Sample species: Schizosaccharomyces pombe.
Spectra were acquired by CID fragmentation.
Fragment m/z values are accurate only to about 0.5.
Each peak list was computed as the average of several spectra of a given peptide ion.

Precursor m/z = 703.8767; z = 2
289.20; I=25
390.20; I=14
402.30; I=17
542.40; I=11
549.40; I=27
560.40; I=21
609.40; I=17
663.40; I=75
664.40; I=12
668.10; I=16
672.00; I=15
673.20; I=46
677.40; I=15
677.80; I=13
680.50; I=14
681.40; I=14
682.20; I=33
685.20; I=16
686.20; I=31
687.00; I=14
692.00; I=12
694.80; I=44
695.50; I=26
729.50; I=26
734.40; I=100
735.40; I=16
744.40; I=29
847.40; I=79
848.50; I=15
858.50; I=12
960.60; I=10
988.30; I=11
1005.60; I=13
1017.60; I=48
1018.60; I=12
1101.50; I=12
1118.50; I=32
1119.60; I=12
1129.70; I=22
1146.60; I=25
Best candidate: M[Oxidation]LEGLLANFLNR
ID confidence: confident
Mods: oxidation on M1 | Molecular formula: C62H103N17O18S | Theoretical neutral mass: 1405.7388 Da | Share of listed intensity explained: 66%
Interpreted peaks: {"y2": 289.20, "b3": 390.20, "y3": 402.30, "b5-H2O": 542.40, "y4": 549.40, "b5": 560.40, "y5": 663.40, "y5 isotope": 664.40, "p-H2O 2+": 694.80, "y6": 734.40, "y6 isotope": 735.40, "b7": 744.40, "y7": 847.40, "y7 isotope": 848.50, "b8": 858.50, "y8": 960.60, "b9": 1005.60, "y9": 1017.60, "y9 isotope": 1018.60, "b10-NH3": 1101.50, "b10": 1118.50, "b10 isotope": 1119.60, "y10": 1146.60}